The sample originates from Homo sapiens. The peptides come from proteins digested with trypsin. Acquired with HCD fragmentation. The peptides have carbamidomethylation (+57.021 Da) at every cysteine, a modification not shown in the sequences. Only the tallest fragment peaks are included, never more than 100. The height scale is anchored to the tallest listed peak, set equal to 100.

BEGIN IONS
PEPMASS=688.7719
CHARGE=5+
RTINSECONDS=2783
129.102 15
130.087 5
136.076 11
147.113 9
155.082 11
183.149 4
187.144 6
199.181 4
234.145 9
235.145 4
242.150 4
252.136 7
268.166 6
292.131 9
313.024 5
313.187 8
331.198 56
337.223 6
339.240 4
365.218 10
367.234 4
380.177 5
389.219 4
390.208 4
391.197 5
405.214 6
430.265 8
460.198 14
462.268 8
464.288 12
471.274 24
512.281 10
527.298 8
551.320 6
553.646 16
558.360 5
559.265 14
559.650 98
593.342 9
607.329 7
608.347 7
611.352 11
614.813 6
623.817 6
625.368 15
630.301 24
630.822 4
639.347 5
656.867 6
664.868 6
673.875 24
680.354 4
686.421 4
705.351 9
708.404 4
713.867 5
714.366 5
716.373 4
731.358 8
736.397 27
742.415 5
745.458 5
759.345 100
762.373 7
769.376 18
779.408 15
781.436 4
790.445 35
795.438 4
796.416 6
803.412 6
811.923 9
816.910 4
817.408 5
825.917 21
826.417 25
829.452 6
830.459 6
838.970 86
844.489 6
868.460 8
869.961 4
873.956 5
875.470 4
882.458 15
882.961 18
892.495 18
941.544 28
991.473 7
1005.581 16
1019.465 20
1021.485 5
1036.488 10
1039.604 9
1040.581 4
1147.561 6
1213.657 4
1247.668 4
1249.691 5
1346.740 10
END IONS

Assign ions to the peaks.
147.113 = y1 +K; 234.145 = y2 +S; 331.198 = y3 +P; 430.265 = y4 +V; 558.360 = y5 +K; 686.421 = y6 +Q; 844.489 = y8 +GT; 941.544 = y9 +P; 471.274 = y9^2; 1213.657 = y12 +SGQ; 607.329 = y12^2; 656.867 = y13^2 +V; 790.445 = y16^2 +PGI; 527.298 = y16^3; 838.970 = y17^2 +P; 559.650 = y17^3; 460.198 = b4; 559.265 = b5 +V; 630.301 = b6 +A; 759.345 = b7 +E; 380.177 = b7^2; 1019.465 = b9 +PY; 1147.561 = b10 +K; 623.817 = b11^2 +V; 705.351 = b12^2 +Y; 769.376 = b13^2 +Q; 825.917 = b14^2 +L; 882.458 = b15^2 +L; 129.102 = y1-18; 130.087 = y1-17; 313.187 = y3-18; 462.268 = y9-18^2; 781.436 = y16-18^2; 830.459 = y17-17^2; 614.813 = b11-18^2; 816.910 = b14-18^2; 817.408 = b14-17^2; 873.956 = b15-17^2; 991.473 = a9; 155.082 = int PG; 242.150 = int QL; 252.136 = int PPG; 268.166 = int PGI; 292.131 = int YQ; 365.218 = int LPPG; 367.234 = int PGIV; 389.219 = int PYK; 391.197 = int VYQ; 405.214 = int YQL; 464.288 = int PPGIV; 512.281 = int PGTQK; 551.320 = int PPGIVS; 611.352 = int PGTQKV; 779.408 = int PYKVYQ; 136.076 = Imm-Y; 826.417 = b14^2 13C; 882.961 = b15^2 13C

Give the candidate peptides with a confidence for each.
* GRMDVAEPYKVYQLLPPGIVSGQPGTQKVPSK, confident